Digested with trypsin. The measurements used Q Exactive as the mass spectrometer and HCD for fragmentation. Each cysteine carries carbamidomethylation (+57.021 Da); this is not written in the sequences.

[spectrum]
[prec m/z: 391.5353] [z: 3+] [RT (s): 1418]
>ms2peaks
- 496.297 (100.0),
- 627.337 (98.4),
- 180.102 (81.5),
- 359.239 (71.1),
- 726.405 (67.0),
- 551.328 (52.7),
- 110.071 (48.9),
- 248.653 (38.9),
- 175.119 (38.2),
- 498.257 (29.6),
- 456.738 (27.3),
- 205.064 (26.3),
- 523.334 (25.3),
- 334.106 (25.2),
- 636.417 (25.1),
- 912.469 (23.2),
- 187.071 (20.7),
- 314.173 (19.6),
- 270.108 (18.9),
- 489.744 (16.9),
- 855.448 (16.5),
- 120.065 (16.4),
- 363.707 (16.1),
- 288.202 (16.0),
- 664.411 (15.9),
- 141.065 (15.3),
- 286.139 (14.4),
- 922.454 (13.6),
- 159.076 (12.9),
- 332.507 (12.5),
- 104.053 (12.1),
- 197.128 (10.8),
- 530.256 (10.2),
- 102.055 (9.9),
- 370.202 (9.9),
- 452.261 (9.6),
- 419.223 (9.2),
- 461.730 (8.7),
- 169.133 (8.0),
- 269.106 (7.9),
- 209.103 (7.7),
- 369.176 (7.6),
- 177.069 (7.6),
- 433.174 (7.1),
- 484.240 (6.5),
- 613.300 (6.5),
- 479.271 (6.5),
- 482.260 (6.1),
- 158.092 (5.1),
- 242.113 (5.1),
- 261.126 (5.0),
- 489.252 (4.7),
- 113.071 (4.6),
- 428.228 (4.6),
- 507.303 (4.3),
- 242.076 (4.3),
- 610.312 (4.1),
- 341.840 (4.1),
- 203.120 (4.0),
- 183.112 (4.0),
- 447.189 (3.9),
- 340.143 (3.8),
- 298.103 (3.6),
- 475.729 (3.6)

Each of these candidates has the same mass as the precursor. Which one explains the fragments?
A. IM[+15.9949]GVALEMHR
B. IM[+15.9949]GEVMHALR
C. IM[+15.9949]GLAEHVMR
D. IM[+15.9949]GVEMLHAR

Candidate B: IM[+15.9949]GEVMHALR.

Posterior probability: 99%
Identified fragments: 175.119 [y1], 288.202 [y2], 359.239 [y3], 496.297 [y4], 248.653 [y4^2+], 627.337 [y5], 314.173 [y5^2+], 726.405 [y6], 363.707 [y6^2+], 855.448 [y7], 428.228 [y7^2+], 912.469 [y8], 456.738 [y8^2+], 530.256 [y9^2+], 261.126 [b2], 447.189 [b4], 158.092 [y1-17], 479.271 [y4-17], 610.312 [y5-17], 419.223 [y7-18^2+], 498.257 [y9-64^2+], 197.128 [b2-64], 482.260 [b5-64], 613.300 [b6-64], 370.202 [precursor-64^3+], 159.076 [GE-28 internal], 177.069 [M[+15.9949]G-28 internal], 187.071 [GE internal], 205.064 [M[+15.9949]G internal], 209.103 [HA internal], 269.106 [MH internal], 286.139 [GEV internal], 334.106 [M[+15.9949]GE internal], 340.143 [MHA internal], 433.174 [M[+15.9949]GEV internal], 102.055 [imm. E], 104.053 [imm. M], 110.071 [imm. H]